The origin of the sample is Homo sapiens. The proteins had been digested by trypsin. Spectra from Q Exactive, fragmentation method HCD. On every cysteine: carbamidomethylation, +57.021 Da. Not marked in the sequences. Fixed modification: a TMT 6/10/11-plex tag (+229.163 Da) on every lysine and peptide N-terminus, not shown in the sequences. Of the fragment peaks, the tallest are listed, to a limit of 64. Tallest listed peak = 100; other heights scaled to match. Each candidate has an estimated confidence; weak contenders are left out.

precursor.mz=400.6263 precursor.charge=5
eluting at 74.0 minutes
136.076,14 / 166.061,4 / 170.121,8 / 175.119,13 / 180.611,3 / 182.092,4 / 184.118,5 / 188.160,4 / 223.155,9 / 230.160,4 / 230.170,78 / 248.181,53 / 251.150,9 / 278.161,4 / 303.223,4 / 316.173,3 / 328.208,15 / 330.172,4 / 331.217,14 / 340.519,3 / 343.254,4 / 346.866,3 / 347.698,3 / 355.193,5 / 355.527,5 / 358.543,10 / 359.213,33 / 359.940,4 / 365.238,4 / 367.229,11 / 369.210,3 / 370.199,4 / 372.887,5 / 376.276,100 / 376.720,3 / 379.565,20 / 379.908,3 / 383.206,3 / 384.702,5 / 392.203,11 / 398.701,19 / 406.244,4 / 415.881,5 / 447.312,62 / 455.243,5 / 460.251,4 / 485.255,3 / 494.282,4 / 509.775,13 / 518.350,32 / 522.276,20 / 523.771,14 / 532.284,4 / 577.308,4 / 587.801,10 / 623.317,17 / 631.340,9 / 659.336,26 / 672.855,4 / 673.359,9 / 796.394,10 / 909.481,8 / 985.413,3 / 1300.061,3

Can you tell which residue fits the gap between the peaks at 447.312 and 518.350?
A residue mass of 71.037, that of alanine (A), matches the observed gap of 71.038.

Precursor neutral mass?
Take the m/z, subtract 1.00728, multiply what remains by 5, and you get 1998.095 Da.

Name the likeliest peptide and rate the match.
1. EYHHLHQAVHAAK | near certain

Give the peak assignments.
136.076 -> immonium Y; 223.155 -> internal-HL-CO; 230.170 -> tag ion; 251.150 -> internal-HL; 328.208 -> y4^2; 330.172 -> b3^2; 331.217 -> a1; 359.213 -> b1; 376.276 -> y1; 392.203 -> b7^3; 398.701 -> b4^2; 415.881 -> b8^3; 447.312 -> y2; 455.243 -> b5^2; 494.282 -> a2; 518.350 -> y3; 522.276 -> b2; 523.771 -> b6^2; 587.801 -> b7^2; 623.317 -> b8^2; 631.340 -> a3; 659.336 -> b3; 672.855 -> b9^2; 796.394 -> b4; 909.481 -> b5

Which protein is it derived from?
E3 ubiquitin-protein ligase RNF213 (RNF213, Q63HN8), residues 1345 to 1357.

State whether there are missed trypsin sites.
Count: 0.